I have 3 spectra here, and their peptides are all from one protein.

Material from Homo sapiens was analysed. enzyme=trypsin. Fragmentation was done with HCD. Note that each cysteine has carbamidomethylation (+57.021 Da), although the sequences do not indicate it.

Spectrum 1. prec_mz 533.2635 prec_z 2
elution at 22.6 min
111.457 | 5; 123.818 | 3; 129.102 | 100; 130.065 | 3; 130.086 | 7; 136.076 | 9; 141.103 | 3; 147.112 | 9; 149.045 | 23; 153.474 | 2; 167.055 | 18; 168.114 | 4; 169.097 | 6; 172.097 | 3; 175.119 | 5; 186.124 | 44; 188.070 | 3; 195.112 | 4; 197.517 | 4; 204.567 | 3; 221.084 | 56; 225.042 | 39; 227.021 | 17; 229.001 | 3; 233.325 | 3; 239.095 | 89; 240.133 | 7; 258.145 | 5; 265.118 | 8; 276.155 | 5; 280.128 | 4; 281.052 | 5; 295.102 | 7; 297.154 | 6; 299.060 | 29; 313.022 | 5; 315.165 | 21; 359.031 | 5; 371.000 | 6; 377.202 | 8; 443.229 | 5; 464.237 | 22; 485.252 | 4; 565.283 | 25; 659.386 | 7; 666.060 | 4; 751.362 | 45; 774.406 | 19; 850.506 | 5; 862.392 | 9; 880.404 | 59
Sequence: GKEWTSTEK 0.99
What each peak is: 147.112 -> y1 +K; 276.155 -> y2 +E; 377.202 -> y3 +T; 464.237 -> y4 +S; 565.283 -> y5 +T; 751.362 -> y6 +W; 880.404 -> y7 +E; 186.124 -> b2 +GK; 315.165 -> b3 +E; 129.102 -> y1-H2O; 130.086 -> y1-NH3; 258.145 -> y2-H2O; 862.392 -> y7-H2O; 168.114 -> b2-H2O; 169.097 -> b2-NH3; 297.154 -> b3-H2O

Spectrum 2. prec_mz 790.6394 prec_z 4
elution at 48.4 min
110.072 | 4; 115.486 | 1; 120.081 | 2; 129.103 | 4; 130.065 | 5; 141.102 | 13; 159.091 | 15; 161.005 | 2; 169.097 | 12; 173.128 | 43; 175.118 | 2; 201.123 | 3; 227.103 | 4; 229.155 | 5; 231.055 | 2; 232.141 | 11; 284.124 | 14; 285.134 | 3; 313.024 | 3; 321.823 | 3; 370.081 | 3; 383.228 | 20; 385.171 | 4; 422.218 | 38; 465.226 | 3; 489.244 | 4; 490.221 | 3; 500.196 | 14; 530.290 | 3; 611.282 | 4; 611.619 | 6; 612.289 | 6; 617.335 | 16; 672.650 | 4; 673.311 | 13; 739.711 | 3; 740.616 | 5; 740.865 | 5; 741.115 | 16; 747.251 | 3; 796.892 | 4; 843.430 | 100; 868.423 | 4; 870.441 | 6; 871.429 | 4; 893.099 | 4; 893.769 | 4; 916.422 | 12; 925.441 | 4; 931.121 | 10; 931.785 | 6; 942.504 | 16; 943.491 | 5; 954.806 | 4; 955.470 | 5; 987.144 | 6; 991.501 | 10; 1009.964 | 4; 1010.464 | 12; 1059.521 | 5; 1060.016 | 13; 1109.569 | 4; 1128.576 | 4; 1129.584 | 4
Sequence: SLPADTDGWVHLQFHAGQAWVPEKQEGR 0.99
What each peak is: 175.118 -> y1 +R; 232.141 -> y2 +G; 489.244 -> y4 +QE; 617.335 -> y5 +K; 843.430 -> y7 +PE; 422.218 -> y7 2+; 942.504 -> y8 +V; 1128.576 -> y9 +W; 796.892 -> y14 2+; 870.441 -> y15 2+ +F; 1059.521 -> y18 2+ +HLQ; 739.711 -> y19 3+ +V; 931.121 -> y24 3+; 954.806 -> y25 3+ +A; 987.144 -> y26 3+ +P; 201.123 -> b2 +SL; 611.619 -> b17 3+; 925.441 -> y16-H2O 2+; 173.128 -> a2; 141.102 -> internal PA-CO; 169.097 -> internal PA; 227.103 -> internal PE; 284.124 -> internal PAD; 285.134 -> internal FH; 385.171 -> internal PADT; 500.196 -> internal PADTD; 110.072 -> imm(H); 120.081 -> imm(F); 159.091 -> imm(W); 1060.016 -> y18 2+ iso1; 1129.584 -> y9 iso1

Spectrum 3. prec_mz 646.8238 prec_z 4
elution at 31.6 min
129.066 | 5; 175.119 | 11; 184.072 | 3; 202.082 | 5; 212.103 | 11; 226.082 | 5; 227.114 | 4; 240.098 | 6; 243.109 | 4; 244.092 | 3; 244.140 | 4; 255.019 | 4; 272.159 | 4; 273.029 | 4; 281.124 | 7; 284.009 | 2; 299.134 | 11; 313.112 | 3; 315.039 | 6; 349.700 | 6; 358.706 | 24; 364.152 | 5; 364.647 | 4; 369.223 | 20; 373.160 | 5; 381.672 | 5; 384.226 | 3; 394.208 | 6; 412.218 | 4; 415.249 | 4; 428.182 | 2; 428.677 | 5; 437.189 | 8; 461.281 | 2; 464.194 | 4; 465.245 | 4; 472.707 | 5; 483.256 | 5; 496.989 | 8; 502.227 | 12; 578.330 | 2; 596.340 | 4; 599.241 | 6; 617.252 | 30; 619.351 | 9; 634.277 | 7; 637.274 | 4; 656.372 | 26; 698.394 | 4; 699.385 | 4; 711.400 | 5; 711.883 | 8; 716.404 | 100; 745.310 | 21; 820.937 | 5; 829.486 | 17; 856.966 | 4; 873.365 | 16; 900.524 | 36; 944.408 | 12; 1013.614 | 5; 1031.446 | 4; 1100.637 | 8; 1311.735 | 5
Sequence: SREEDQQASNQPNSIALPGTSAKR 0.99
What each peak is: 175.119 -> y1 +R; 461.281 -> y4 +SAK; 619.351 -> y6 +GT; 716.404 -> y7 +P; 358.706 -> y7 2+; 829.486 -> y8 +L; 415.249 -> y8 2+; 900.524 -> y9 +A; 1013.614 -> y10 +I; 1100.637 -> y11 +S; 1311.735 -> y13 +PN; 656.372 -> y13 2+; 820.937 -> y16 2+ +SNQ; 244.140 -> b2 +SR; 502.227 -> b4 +EE; 617.252 -> b5 +D; 745.310 -> b6 +Q; 373.160 -> b6 2+; 873.365 -> b7 +Q; 437.189 -> b7 2+; 944.408 -> b8 +A; 472.707 -> b8 2+; 1031.446 -> b9 +S; 637.274 -> b11 2+ +NQ; 698.394 -> y7-H2O; 699.385 -> y7-NH3; 349.700 -> y7-H2O 2+; 711.400 -> y14-H2O 2+; 711.883 -> y14-NH3 2+; 227.114 -> b2-NH3; 599.241 -> b5-H2O; 364.152 -> b6-H2O 2+; 364.647 -> b6-NH3 2+; 428.182 -> b7-H2O 2+; 428.677 -> b7-NH3 2+; 464.194 -> b8-NH3 2+; 184.072 -> internal SN-H2O; 202.082 -> internal SN; 212.103 -> internal PN; 243.109 -> internal NQ; 244.092 -> internal DQ; 272.159 -> internal SIA; 281.124 -> internal PNS-H2O; 299.134 -> internal PNS; 412.218 -> internal PNSI; 483.256 -> internal PNSIA; 596.340 -> internal PNSIAL

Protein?
Developmental pluripotency-associated protein 4 (DPPA4, Q7L190).

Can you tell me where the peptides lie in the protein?
GKEWTSTEK (16-24), SREEDQQASNQPNSIALPGTSAKR (25-48), SLPADTDGWVHLQFHAGQAWVPEKQEGR (237-264).

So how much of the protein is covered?
61 of 304 residues; coverage 20%.